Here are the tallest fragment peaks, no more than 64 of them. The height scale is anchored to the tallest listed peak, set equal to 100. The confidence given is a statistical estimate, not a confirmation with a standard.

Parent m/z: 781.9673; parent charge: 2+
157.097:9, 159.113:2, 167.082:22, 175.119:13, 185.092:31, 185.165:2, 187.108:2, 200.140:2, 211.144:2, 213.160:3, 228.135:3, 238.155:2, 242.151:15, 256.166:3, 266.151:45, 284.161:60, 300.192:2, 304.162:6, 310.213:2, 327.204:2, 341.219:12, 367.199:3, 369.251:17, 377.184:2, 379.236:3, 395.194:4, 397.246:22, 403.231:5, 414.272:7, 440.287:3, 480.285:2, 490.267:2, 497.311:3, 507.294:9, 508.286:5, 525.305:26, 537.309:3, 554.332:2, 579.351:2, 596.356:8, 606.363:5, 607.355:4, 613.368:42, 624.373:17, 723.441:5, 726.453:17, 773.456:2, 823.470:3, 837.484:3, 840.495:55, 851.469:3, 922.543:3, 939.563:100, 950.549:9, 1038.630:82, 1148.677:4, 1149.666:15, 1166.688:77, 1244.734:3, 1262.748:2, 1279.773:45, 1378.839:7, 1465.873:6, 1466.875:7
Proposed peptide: PSVLQVVNLPIVER
Probability: 50%
Close rivals: PSVLQVVNLPLVER (confidence 50%)
The sequence fits with Ile and with Leu.
Precursor neutral mass: 1561.920 Da
Annotated peaks, taking the likeliest candidate: y8+ 939.563; y9+ 1038.630; y10+ 1166.688; b3+ 284.161; y7+ 840.495; b3-H2O+ 266.151; y11+ 1279.773; y5+ 613.368; b2+ 185.092; b5+ 525.305; b4+ 397.246; b2-H2O+ 167.082; b6+ 624.373; y6+ 726.453; a4+ 369.251; y10-NH3+ 1149.666; LQ internal 242.151; y1+ 175.119; VLQ internal 341.219; b5-H2O+ 507.294; a2+ 157.097; y12+ 1378.839; y13+ isotope 1466.875; y13+ 1465.873; y2+ 304.162; y3+ 403.231; b6-H2O+ 606.363; b7+ 723.441; y10-H2O+ 1148.677; y7-NH3+ 823.470; VLQV internal 440.287; a3+ 256.166; b4-H2O+ 379.236; b8+ 837.484; a5+ 497.311; QV internal 228.135; y8-NH3+ 922.543; VL internal 213.160; QVV internal 327.204; LP internal 211.144; VL-CO internal 185.165; SV internal 187.108; y11-NH3+ 1262.748; QV-CO internal 200.140; SVL internal 300.192; SV-CO internal 159.113; prec-NH3++ 773.456; PIV internal 310.213

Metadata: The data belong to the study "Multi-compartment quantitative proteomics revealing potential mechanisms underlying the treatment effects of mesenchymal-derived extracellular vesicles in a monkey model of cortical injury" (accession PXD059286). The origin of the sample is Macaca mulatta. Conditions of this sample: material: depleted plasma; health: cortical injury of primary motor cortex; time: 14 days after injury (before second infusion). Protein digestion was performed with trypsin. Precursors were fragmented using HCD; instrument: Orbitrap Fusion Lumos.